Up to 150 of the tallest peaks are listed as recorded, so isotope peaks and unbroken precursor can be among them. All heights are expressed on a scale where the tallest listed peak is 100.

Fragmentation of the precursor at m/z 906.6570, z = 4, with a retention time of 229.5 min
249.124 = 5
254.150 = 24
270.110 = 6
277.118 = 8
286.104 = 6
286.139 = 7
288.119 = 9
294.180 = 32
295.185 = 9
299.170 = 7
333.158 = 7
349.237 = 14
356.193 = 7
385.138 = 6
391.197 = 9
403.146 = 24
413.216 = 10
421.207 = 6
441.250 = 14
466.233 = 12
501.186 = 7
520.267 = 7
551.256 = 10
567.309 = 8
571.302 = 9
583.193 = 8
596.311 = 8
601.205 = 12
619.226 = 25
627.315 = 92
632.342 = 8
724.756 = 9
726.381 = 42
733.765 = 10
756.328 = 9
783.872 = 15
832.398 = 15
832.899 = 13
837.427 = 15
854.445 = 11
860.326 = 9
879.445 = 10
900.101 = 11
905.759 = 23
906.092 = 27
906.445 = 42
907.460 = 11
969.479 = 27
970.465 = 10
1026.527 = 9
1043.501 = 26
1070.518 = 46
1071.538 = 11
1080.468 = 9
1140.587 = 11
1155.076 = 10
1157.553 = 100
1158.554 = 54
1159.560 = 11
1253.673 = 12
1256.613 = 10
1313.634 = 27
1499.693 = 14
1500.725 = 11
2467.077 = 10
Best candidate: TDADSESDNSDNNTIFVQGLGEGVSTDQVGEFFK as its M+1 isotope
Reliability: good, 90%
Could also be: none
Mods: none; Elemental formula: C152H228N40O63; Matched intensity: 57%; Cleavages seen: 14 of 33; Source protein: TATA-binding protein-associated factor 2N (TAF15, Q92804); Protein positions: 222-255; Measured neutral mass: 3622.599 Da (M+1 peak)
Labelled peaks: y2 +FK 294.18, y3 +F 441.25, y5 +GE 627.32, y6 +V 726.38, y7 +Q 854.45, y8 +D 969.48, y9 +T 1070.52, y10 +S 1157.55, y11 +V 1256.61, y12 +G 1313.63, y14 +GE 1499.69, b3 +TDA 288.12, b4 +D 403.15, b6 +SE 619.23, y7-NH3 837.43, b3-H2O 270.11, b4-H2O 385.14, b6-H2O 601.21, int(EF-CO) 249.12, int(EF) 277.12, int(EGV) 286.14, int(QGL) 299.17, int(QGLG) 356.19, y2 iso1 295.19, y10 iso1 1158.55, y10 iso2 1159.56

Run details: Organism(s): Homo sapiens. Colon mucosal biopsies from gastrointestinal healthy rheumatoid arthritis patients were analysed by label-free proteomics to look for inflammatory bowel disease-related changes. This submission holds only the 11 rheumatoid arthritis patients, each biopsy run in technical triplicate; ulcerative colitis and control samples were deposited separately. Sample details: material: colon mucosa biopsy; clinical group: rheumatoid arthritis, gastrointestinal healthy; method: label-free LC-MS/MS, Q Exactive Plus, positive DDA. Proteins were cut into peptides with trypsin. Spectra were acquired by HCD fragmentation.